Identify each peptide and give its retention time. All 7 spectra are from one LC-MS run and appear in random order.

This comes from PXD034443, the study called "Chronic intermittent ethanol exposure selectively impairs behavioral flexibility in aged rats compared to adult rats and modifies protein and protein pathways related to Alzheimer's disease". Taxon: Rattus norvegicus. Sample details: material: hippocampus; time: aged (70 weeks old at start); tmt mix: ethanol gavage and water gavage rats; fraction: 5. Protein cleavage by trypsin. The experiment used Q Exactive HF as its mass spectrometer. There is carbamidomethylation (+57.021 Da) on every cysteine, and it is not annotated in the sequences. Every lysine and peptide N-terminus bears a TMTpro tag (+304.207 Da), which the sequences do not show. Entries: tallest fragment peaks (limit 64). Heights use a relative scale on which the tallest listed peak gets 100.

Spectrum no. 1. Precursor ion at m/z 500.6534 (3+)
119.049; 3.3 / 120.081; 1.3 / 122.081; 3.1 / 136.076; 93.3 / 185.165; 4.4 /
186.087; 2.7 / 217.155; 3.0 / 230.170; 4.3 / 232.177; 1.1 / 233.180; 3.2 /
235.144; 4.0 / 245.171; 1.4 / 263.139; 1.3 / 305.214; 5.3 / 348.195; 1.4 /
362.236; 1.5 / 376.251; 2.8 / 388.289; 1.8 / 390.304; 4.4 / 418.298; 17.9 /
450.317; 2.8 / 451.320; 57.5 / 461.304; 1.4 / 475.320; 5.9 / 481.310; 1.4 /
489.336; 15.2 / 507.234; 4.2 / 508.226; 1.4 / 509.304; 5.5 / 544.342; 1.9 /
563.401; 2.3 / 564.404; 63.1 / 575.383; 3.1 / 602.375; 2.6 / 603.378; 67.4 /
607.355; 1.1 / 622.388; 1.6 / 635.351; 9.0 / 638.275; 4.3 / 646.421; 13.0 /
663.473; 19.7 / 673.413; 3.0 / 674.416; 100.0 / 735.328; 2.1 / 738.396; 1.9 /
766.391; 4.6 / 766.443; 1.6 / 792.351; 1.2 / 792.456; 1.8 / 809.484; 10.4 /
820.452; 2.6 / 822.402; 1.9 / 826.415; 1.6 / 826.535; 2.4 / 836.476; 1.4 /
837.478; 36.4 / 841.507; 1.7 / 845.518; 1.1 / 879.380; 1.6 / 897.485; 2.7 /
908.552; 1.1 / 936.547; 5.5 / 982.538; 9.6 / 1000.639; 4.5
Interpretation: IANAYVIK
Assignment confidence: high, 99%
Runners-up: n/a
Labelled peaks: 136.076 (immonium Y), 186.087 (int AN), 235.144 (int YV-CO), 263.139 (int YV), 305.214 (tag ion), 390.304 (a(1)), 418.298 (b(1)), 451.320 (y(1)), 489.336 (b(2)), 564.404 (y(2)), 575.383 (a(3)), 603.378 (b(3)), 646.421 (a(4)), 663.473 (y(3)), 674.416 (b(4)), 809.484 (a(5)), 820.452 (b(5)-NH3), 826.535 (y(4)), 837.478 (b(5)), 908.552 (a(6)), 936.547 (b(6))
RT (min): 65.8

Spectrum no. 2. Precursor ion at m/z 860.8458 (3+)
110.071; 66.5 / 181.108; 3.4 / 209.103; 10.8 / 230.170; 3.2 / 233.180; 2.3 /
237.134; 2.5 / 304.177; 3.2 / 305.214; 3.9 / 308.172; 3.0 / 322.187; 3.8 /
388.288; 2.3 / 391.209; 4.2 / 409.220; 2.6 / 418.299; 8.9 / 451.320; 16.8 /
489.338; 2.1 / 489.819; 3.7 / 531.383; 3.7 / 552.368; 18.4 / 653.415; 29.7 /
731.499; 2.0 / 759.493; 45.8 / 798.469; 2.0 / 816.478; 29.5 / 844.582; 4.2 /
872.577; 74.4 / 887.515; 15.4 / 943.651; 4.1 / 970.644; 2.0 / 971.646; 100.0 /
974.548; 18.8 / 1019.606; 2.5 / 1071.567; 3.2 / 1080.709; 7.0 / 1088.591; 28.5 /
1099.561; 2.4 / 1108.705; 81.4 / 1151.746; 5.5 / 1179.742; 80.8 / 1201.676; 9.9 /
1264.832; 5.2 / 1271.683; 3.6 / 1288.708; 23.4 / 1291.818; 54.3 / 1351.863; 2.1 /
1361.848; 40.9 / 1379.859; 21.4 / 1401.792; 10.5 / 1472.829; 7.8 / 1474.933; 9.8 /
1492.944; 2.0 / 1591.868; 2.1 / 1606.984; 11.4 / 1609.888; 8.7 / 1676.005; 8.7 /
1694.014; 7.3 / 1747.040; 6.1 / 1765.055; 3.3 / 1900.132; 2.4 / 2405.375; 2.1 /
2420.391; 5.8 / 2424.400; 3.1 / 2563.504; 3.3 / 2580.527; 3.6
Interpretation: ILDLLVHAISINSAYTTK
Assignment confidence: high, 99%
Runners-up: n/a
Labelled peaks: 110.071 (immonium H), 181.108 (int HA-CO), 209.103 (int HA), 237.134 (int VH), 305.214 (tag ion), 308.172 (int VHA), 322.187 (int HAI), 409.220 (int HAIS), 418.299 (b(1)), 451.320 (y(1)), 531.383 (b(2)), 552.368 (y(2)), 653.415 (y(3)), 731.499 (a(4)), 759.493 (b(4)), 798.469 (y(4)-H2O), 816.478 (y(4)), 844.582 (a(5)), 872.577 (b(5)), 887.515 (y(5)), 943.651 (a(6)), 971.646 (b(6)), 974.548 (y(6)), 1071.567 (y(7)-NH3), 1080.709 (a(7)), 1088.591 (y(7)), 1108.705 (b(7)), 1151.746 (a(8)), 1179.742 (b(8)), 1201.676 (y(8)), 1271.683 (y(9)-NH3), 1288.708 (y(9)), 1351.863 (a(10)), 1361.848 (b(10)-H2O), 1379.859 (b(10)), 1401.792 (y(10)), 1472.829 (y(11)), 1474.933 (b(11)-H2O), 1492.944 (b(11)), 1591.868 (y(12)-H2O), 1606.984 (b(12)), 1609.888 (y(12)), 1676.005 (b(13)-H2O), 1694.014 (b(13)), 1747.040 (b(14)-H2O), 1765.055 (b(14)), 2580.527 (p)
RT (min): 104.4

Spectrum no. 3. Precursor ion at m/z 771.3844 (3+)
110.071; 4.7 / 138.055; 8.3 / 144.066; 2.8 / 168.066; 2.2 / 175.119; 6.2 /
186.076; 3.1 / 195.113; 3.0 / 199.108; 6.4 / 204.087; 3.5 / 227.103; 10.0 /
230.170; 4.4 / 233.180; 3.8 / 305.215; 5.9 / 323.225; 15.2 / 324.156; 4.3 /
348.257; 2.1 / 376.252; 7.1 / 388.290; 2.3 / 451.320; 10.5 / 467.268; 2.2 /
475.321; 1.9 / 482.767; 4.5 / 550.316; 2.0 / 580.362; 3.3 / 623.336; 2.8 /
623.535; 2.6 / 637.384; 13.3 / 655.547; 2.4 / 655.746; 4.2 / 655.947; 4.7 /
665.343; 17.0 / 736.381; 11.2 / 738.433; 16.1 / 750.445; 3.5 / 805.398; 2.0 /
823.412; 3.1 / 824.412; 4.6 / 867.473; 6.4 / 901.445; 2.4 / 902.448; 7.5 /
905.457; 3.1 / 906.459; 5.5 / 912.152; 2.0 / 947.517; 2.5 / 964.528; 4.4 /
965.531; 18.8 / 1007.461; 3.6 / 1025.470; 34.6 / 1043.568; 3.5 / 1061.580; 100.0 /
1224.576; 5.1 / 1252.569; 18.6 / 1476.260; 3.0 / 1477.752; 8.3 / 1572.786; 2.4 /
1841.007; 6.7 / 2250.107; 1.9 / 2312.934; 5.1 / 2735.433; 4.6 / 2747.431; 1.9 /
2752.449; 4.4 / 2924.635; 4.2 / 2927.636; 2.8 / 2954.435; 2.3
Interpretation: ASSDASSDPEPPETGEK
Assignment confidence: high, 99%
Runners-up: n/a
Labelled peaks: 195.113 (int PP), 199.108 (int PE-CO), 227.103 (int PE), 305.215 (tag ion), 324.156 (int PEP), 348.257 (a(1)), 376.252 (b(1)), 451.320 (y(1)), 482.767 (y(6) 2+), 550.316 (b(3)), 580.362 (y(2)), 637.384 (y(3)), 665.343 (b(4)), 736.381 (b(5)), 738.433 (y(4)), 805.398 (b(6)-H2O), 823.412 (b(6)), 824.412 (y(13) 2+), 867.473 (y(5)), 964.528 (y(6)), 1007.461 (b(8)-H2O), 1025.470 (b(8)), 1043.568 (y(7)-H2O), 1061.580 (y(7))
RT (min): 37.7

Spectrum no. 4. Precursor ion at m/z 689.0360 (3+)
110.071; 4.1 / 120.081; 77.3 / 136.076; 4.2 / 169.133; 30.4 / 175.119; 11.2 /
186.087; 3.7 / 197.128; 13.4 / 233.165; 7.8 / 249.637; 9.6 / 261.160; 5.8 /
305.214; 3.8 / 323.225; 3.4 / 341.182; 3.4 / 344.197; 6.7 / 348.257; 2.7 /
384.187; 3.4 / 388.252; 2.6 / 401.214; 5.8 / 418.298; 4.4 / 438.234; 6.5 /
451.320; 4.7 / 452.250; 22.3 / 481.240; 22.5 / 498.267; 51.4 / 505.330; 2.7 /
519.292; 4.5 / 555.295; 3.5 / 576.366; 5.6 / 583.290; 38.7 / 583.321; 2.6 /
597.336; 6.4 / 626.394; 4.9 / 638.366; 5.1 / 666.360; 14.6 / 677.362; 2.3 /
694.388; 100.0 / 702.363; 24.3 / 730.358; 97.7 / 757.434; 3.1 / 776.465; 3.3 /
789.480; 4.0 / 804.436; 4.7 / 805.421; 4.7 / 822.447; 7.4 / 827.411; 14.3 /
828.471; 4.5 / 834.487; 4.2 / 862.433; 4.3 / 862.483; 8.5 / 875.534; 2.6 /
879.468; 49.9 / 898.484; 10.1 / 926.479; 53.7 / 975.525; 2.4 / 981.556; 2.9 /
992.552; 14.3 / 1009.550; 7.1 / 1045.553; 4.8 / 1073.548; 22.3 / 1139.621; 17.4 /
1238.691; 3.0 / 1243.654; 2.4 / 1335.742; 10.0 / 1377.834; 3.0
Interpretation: M[Oxidation]MFPVFLGQPVPPER
Assignment confidence: high, 98%
Runners-up: n/a
Labelled peaks: 120.081 (immonium F), 169.133 (int PV-CO), 175.119 (y(1)), 186.087 (int GQ), 197.128 (int PV), 233.165 (int FL-CO), 249.637 (y(4) 2+), 261.160 (int FL), 305.214 (tag ion), 344.197 (int FPV), 384.187 (y(3)-NH3), 401.214 (y(3)), 452.250 (b(1)), 481.240 (y(4)-NH3), 498.267 (y(4)), 519.292 (b(2)-CH4SO), 555.295 (a(2)), 583.290 (b(2)), 597.336 (y(5)), 666.360 (b(3)-CH4SO), 677.362 (y(6)-NH3), 694.388 (y(6)), 702.363 (a(3)), 730.358 (b(3)), 804.436 (y(7)-H2O), 805.421 (y(7)-NH3), 822.447 (y(7)), 827.411 (b(4)), 862.433 (y(8)-NH3), 862.483 (b(5)-CH4SO), 879.468 (y(8)), 898.484 (a(5)), 926.479 (b(5)), 975.525 (y(9)-NH3), 992.552 (y(9)), 1009.550 (b(6)-CH4SO), 1045.553 (a(6)), 1073.548 (b(6)), 1139.621 (y(10)), 1238.691 (y(11)), 1243.654 (b(8)), 1335.742 (y(12))
RT (min): 90.7

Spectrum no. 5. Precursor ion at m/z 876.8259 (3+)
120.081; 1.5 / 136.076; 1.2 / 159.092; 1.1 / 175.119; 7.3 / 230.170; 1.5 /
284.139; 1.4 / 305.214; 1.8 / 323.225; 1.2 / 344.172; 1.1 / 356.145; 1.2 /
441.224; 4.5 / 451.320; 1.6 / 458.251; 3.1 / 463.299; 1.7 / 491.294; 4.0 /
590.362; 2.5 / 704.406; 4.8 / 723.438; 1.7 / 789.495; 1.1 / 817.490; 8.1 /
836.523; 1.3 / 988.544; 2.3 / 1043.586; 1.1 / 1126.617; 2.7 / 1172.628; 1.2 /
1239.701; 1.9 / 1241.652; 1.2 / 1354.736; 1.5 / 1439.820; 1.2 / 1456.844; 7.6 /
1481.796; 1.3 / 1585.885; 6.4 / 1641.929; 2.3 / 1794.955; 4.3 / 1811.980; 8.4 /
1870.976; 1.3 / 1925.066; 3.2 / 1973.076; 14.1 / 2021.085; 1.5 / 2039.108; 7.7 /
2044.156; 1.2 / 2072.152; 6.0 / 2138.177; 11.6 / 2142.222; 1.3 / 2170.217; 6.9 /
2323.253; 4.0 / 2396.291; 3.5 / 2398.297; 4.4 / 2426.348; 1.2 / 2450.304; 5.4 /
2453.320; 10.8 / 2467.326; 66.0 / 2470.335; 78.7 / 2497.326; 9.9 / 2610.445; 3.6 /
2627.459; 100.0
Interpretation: WVNLPEESLLRPAYVVPWR
Assignment confidence: high, 99%
Runners-up: n/a
Labelled peaks: 136.076 (immonium Y), 159.092 (immonium W), 175.119 (y(1)), 305.214 (tag ion), 344.172 (y(2)-NH3), 356.145 (int PEE), 441.224 (y(3)-NH3), 458.251 (y(3)), 463.299 (a(1)), 491.294 (b(1)), 590.362 (b(2)), 704.406 (b(3)), 789.495 (a(4)), 817.490 (b(4)), 1043.586 (b(6)), 1126.617 (y(9)-NH3), 1172.628 (b(7)), 1239.701 (y(10)-NH3), 1241.652 (b(8)-H2O), 1354.736 (b(9)-H2O), 1439.820 (y(12)-NH3), 1456.844 (y(12)), 1585.885 (y(13)), 1641.929 (b(11)), 1794.955 (y(15)-NH3), 1811.980 (y(15)), 1925.066 (y(16)), 1973.076 (b(14)), 2021.085 (y(17)-H2O), 2039.108 (y(17)), 2044.156 (a(15)), 2072.152 (b(15)), 2138.177 (y(18))
RT (min): 94.4

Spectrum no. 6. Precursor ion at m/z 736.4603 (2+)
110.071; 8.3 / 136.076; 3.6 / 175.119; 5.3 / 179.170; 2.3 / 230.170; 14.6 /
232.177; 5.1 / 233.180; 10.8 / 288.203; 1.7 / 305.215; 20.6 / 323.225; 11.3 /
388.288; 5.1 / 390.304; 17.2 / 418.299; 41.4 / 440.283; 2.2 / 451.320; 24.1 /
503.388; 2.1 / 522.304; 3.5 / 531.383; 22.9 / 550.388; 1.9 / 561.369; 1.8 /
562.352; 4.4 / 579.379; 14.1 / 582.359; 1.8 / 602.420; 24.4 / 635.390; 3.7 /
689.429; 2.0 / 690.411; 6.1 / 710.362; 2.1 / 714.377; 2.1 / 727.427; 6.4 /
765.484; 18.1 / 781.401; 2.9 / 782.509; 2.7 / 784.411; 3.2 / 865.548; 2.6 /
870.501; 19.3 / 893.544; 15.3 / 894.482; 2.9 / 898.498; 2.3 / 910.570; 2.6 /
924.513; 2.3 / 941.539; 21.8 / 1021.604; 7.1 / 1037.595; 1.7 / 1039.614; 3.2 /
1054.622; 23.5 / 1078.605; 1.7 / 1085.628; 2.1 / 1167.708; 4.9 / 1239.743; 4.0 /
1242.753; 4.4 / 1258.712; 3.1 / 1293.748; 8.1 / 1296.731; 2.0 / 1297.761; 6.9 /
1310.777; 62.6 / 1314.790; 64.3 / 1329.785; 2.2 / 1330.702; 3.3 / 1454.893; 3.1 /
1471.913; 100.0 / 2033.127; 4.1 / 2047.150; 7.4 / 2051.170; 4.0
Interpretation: IIAYQQK
Assignment confidence: high, 99%
Runners-up: n/a
Labelled peaks: 136.076 (immonium Y), 305.215 (tag ion), 390.304 (a(1)), 418.299 (b(1)), 451.320 (y(1)), 503.388 (a(2)), 531.383 (b(2)), 561.369 (y(2)-H2O), 562.352 (y(2)-NH3), 579.379 (y(2)), 602.420 (b(3)), 689.429 (y(3)-H2O), 690.411 (y(3)-NH3), 765.484 (b(4)), 865.548 (a(5)), 870.501 (y(4)), 893.544 (b(5)), 924.513 (y(5)-NH3), 941.539 (y(5)), 1021.604 (b(6)), 1037.595 (y(6)-NH3), 1054.622 (y(6)), 1471.913 (p)
RT (min): 54.6

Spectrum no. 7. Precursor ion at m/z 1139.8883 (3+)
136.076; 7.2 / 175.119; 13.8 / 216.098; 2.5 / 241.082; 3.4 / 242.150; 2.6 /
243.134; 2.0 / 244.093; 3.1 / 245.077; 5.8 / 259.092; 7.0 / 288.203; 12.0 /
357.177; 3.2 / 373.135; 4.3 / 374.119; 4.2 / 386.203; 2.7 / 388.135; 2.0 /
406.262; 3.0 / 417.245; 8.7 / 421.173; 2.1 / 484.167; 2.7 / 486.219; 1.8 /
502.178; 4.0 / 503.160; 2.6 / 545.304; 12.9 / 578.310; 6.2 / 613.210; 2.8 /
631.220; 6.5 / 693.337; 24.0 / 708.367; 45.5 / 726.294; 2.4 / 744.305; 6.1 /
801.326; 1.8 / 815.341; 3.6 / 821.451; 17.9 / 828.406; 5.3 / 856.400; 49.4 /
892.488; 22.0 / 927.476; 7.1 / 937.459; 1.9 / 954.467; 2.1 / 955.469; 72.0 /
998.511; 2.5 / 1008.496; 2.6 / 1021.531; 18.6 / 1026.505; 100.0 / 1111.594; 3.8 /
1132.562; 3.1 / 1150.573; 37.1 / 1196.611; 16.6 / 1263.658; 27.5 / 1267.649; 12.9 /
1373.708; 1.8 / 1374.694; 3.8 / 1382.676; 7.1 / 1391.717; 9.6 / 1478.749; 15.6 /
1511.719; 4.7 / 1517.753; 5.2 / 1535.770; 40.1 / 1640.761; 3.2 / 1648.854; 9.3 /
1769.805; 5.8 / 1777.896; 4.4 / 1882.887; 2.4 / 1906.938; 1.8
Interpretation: TGDDYVAIGADEEELGSQIEEAIYQEIR
Assignment confidence: high, 99%
Runners-up: n/a
Labelled peaks: 136.076 (immonium Y), 175.119 (y(1)), 216.098 (int SQ), 241.082 (int EE-H2O), 242.150 (int QI), 243.134 (int EL), 244.093 (int GAD), 245.077 (int DE), 259.092 (int EE), 288.203 (y(2)), 357.177 (int IGAD), 373.135 (int GADE), 374.119 (int DEE), 386.203 (int LGSQ), 388.135 (int EEE), 406.262 (b(1)), 417.245 (y(3)), 421.173 (int YQE), 503.160 (int DEEE), 545.304 (y(4)), 578.310 (b(3)), 693.337 (b(4)), 708.367 (y(5)), 821.451 (y(6)), 828.406 (a(5)), 856.400 (b(5)), 892.488 (y(7)), 927.476 (a(6)), 937.459 (b(6)-H2O), 955.469 (b(6)), 998.511 (a(7)), 1008.496 (b(7)-H2O), 1021.531 (y(8)), 1026.505 (b(7)), 1132.562 (y(9)-H2O), 1150.573 (y(9)), 1196.611 (b(9)), 1263.658 (y(10)), 1267.649 (b(10)), 1373.708 (y(11)-H2O), 1374.694 (y(11)-NH3), 1382.676 (b(11)), 1391.717 (y(11)), 1478.749 (y(12)), 1511.719 (b(12)), 1517.753 (y(13)-H2O), 1535.770 (y(13)), 1640.761 (b(13)), 1648.854 (y(14)), 1769.805 (b(14)), 1777.896 (y(15)), 1882.887 (b(15)), 1906.938 (y(16))
RT (min): 105.6